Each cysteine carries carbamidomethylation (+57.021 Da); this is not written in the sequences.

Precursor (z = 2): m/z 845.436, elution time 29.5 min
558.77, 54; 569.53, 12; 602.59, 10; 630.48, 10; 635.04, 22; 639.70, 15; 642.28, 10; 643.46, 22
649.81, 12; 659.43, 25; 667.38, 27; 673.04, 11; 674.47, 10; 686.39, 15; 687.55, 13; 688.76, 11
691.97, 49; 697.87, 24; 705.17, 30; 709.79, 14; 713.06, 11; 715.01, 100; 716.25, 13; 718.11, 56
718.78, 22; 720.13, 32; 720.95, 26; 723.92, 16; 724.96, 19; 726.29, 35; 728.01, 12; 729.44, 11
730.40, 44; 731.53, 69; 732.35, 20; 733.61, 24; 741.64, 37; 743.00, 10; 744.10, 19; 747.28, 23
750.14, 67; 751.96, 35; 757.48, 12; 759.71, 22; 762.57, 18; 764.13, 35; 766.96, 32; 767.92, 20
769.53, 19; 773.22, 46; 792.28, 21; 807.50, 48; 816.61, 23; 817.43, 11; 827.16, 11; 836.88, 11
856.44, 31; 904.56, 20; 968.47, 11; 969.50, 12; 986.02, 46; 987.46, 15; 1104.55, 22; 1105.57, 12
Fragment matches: 659.43 = y6 | 730.40 = y7 | 904.56 = y9 | 1104.55 = y11 | 1105.57 = y11 iso1
Candidate: EKQSIAESSAPSITNK [probable]
Theoretical neutral mass: 1688.8581 Da | Bonds covered: 4 of 15 | Residues whose order the peaks leave open: E1-I5, A6-E7, P11-K16

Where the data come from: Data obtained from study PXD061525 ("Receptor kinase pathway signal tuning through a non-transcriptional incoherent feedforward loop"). Derived from Arabidopsis thaliana. The proteins underwent trypsin digestion. The spectra were recorded on Orbitrap Fusion. Fragment masses are of low resolution, good to about 0.5 m/z.